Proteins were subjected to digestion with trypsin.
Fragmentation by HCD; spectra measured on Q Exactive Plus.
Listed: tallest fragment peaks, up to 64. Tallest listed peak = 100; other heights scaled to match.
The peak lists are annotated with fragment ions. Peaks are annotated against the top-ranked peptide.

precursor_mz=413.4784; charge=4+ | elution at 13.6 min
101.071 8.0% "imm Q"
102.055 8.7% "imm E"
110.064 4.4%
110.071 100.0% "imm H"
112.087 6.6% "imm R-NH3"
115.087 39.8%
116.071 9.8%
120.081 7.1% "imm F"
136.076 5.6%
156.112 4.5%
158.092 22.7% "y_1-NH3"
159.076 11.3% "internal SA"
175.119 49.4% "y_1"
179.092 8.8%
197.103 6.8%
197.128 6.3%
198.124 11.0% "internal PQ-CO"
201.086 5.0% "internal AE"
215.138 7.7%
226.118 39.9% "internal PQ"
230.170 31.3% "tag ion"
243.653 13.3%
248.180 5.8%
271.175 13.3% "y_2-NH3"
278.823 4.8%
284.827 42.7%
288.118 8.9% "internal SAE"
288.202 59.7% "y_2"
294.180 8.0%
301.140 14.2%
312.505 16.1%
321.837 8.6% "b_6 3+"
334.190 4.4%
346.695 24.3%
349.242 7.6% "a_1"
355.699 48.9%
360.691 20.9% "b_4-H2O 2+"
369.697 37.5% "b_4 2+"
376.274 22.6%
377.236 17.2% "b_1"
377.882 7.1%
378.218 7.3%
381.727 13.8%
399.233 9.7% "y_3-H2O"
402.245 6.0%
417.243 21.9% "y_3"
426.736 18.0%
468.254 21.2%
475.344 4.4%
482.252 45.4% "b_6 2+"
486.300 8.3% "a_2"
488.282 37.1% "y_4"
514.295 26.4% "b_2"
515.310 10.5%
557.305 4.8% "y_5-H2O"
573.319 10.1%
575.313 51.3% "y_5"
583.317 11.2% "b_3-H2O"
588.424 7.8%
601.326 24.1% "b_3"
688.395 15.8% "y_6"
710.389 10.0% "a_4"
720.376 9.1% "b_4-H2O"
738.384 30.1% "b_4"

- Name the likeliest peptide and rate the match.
  (tmt)-FHSHPQISAEIR - very high, 99%

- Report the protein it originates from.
  Bystin like (BYSL, A0A8V1A650), residues 397 to 408.